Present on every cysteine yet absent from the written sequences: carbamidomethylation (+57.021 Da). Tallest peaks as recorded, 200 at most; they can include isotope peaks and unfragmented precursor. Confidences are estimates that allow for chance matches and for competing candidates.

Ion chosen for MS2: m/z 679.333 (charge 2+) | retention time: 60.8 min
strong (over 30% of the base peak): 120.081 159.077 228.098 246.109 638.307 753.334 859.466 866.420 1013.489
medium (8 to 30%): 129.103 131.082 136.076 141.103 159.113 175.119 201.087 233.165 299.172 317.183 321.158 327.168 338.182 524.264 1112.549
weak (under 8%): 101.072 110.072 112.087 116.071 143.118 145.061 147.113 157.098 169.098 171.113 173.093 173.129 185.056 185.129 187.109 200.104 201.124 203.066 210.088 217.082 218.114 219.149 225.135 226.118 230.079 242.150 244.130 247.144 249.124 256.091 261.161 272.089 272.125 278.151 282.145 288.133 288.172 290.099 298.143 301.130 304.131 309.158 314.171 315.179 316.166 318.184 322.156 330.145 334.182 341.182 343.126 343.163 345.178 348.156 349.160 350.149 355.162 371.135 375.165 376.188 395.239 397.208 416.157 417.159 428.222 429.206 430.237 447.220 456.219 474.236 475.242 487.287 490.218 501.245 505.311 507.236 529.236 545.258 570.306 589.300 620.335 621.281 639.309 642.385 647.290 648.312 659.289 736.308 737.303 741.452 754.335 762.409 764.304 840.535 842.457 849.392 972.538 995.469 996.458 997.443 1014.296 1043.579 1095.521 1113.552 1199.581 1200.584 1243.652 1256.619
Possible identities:
  TGSVFLDNWYR, confident, 99%
Formula: C63H88N16O18
Calculated monoisotopic mass: 1356.6463 Da
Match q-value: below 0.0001
From protein: DUF2764 family protein (FUT82_04640, A0A0B7GUT4)
Residues: 57-67
Neutral mass: 1356.651 Da
Peak assignments:
y1 175.119
y2 338.182
y3 524.264
y4 638.307
y5 753.334
y6 866.420
y7 1013.489
y8 1112.549
y9 1199.581
y10 1256.619
b2 159.077
b3 246.109
b4 345.178
y2-NH3 321.158
y3-NH3 507.236
y4-NH3 621.281
y5-NH3 736.308
y6-NH3 849.392
y7-H2O 995.469
y7-NH3 996.458
y8-NH3 1095.521
b3-H2O 228.098
b4-H2O 327.168
b5-H2O 474.236
a2 131.082
a3 218.114
a4 317.183
GS internal 145.061
SV-CO internal 159.113
SV-H2O internal 169.098
SV internal 187.109
VF-CO internal 219.149
GSV-H2O internal 226.118
DN internal 230.079
FL-CO internal 233.165
GSV internal 244.130
VF internal 247.144
FL internal 261.161
NW internal 301.130
WY-CO internal 322.156
LDN internal 343.163
WY internal 350.149
FLD internal 376.188
DNW internal 416.157
imm(R-NH3) 112.087
imm(F) 120.081
imm(Y) 136.076
a4 iso1 318.184
DNW internal iso1 417.159
b5-H2O iso1 475.242
y4 iso1 639.309
y5 iso1 754.335
y8 iso1 1113.552
y9 iso1 1200.584
Another precursor seems to contribute: ASDSLFGLAEALPAADKTTR [z=3] - y4 505.311, y5 620.335, y7 762.409, y8 859.466

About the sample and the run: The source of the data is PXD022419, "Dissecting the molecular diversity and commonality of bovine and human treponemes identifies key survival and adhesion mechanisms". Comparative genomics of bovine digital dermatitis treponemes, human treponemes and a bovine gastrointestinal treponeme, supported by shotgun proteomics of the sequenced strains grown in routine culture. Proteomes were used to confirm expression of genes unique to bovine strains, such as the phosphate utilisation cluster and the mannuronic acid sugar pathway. Experimental condition: material: cell pellet. The digesting enzyme was trypsin. Mass spectrometer used: Q Exactive.